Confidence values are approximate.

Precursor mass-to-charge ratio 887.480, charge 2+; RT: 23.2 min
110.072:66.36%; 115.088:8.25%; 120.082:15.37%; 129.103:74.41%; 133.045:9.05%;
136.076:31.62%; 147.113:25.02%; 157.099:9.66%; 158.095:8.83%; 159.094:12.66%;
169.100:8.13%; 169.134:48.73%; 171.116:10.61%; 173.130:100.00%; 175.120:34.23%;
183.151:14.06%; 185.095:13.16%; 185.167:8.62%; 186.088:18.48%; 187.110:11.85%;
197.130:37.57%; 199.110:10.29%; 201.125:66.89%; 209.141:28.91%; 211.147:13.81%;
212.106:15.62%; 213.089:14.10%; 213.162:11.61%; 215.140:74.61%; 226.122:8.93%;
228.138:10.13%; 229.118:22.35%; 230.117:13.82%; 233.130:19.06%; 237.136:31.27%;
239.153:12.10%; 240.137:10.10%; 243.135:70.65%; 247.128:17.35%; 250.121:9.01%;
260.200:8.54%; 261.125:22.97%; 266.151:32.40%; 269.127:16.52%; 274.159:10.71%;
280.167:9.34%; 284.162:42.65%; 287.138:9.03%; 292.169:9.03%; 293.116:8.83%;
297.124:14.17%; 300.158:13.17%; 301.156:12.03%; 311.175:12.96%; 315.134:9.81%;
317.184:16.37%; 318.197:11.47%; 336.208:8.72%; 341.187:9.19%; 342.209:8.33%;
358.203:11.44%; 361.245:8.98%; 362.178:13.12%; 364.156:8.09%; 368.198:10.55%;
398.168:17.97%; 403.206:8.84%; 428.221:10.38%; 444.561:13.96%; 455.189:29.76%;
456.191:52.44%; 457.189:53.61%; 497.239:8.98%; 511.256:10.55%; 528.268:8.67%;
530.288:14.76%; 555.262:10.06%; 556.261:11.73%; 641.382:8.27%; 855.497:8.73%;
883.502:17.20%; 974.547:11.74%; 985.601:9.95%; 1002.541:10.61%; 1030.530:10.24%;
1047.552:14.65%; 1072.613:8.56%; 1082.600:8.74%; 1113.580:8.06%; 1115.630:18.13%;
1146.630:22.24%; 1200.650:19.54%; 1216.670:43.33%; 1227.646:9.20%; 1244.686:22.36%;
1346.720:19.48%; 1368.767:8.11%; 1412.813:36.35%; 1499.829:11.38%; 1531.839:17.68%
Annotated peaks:
mz,ion
247.13,y2
530.29,y5
1047.55,y9
1146.63,y10
1346.72,y12
1531.84,y14
243.14,b2
300.16,b3
428.22,b4
883.50,b8
1244.69,b11
229.12,y2-H2O
1030.53,y9-NH3
511.26,b5-H2O
1227.65,b11-NH3
215.14,a2
1216.67,a11
266.15,PVS-H2O internal
269.13,GQT-H2O internal
284.16,PVS internal
287.14,GQT internal
315.13,EGQ internal
136.08,Y immonium
Hits:
1. IEGQTVVRPYTPVSLD (99%)
Formula: C79H128N20O26 | Monoisotopic mass: 1772.9309 Da | Bond coverage: 8 of 15 | Measured neutral mass: 1772.945 Da | Order not fixed by the main ion series: I1-E2, T5-V6, P9-T11, P12-S14, L15-D16

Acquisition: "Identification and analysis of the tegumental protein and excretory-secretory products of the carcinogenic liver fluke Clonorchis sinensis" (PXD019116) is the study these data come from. The study's record names Rattus norvegicus and Clonorchis sinensis. Conditions of this sample: time: adult stage. The proteins underwent trypsin digestion. Run on LTQ Orbitrap Elite.